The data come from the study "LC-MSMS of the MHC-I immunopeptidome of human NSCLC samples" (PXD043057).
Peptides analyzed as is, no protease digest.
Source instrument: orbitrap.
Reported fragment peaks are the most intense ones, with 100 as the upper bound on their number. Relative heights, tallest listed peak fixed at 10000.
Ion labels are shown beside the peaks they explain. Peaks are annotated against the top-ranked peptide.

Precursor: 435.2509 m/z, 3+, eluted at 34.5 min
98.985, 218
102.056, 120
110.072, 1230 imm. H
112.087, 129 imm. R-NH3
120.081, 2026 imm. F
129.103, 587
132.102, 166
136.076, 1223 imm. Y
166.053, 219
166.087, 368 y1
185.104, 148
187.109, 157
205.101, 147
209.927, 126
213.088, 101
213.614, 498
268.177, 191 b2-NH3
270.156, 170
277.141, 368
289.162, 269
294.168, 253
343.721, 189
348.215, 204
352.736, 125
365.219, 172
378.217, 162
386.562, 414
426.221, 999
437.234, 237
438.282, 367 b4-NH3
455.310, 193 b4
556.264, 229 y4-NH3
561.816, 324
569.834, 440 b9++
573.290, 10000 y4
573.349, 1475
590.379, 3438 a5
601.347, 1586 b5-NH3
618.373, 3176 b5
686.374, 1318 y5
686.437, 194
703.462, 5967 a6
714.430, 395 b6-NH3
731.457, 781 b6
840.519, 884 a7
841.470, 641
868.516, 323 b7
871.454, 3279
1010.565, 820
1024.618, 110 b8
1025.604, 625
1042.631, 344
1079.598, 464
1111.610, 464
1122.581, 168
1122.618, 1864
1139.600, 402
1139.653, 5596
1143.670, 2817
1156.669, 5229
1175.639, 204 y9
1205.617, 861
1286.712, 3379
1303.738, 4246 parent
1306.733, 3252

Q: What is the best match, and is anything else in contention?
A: {"KRLGYIHRNF": "99%"}

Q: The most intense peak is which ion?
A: The peak at m/z 573.290 is the ion y4, which here means the last 4 residues (HRNF), charge 1+.

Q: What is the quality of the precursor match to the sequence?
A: Theoretical m/z 435.2509; mass error 0.0 ppm.

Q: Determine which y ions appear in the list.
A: y1, y4, y5 and y9.

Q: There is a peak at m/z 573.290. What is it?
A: Peak at m/z 573.290, assigned y4: the last 4 residues (HRNF), charge 1+.